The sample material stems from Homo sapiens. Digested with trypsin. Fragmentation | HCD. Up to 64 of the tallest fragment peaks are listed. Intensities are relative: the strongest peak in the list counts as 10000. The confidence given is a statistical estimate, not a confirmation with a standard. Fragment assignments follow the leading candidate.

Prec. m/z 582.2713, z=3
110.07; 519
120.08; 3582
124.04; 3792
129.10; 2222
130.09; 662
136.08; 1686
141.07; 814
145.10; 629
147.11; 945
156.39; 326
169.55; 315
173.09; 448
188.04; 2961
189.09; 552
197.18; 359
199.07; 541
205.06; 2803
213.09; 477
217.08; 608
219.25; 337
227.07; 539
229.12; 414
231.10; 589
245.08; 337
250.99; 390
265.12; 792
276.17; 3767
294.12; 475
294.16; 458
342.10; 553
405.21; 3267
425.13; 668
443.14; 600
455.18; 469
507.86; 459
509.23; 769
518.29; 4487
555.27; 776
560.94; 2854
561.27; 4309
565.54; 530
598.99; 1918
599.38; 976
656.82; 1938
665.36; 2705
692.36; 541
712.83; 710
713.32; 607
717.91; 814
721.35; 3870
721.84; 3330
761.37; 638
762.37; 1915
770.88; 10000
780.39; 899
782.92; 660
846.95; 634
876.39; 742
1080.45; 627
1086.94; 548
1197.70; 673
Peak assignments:
immonium F: 120.08
b(2)-CH4SO: 141.07
b(2): 205.06
int ET-H2O: 213.09
int VE: 229.12
int ET: 231.10
y(2): 276.17
y(3): 405.21
y(4): 518.29
parent-CH4SO+++: 560.94
parent-CH4SO+++ isotope: 561.27
y(10)++: 656.82
y(5): 665.36
y(11)-NH3++: 712.83
y(11)++: 721.35
y(12)++: 770.88
y(6): 780.39
b(9): 1080.45
Ranked matches:
* GM(+15.99)VERFNDDFIETR (prob. 99%)
Mods: oxidation on M2
Formula: C74H113N21O26S
Explained intensity: 55%
Bonds covered: 8 of 13
Protein: Sorting nexin-7 (SNX7, Q9UNH6)
Protein's organism: Homo sapiens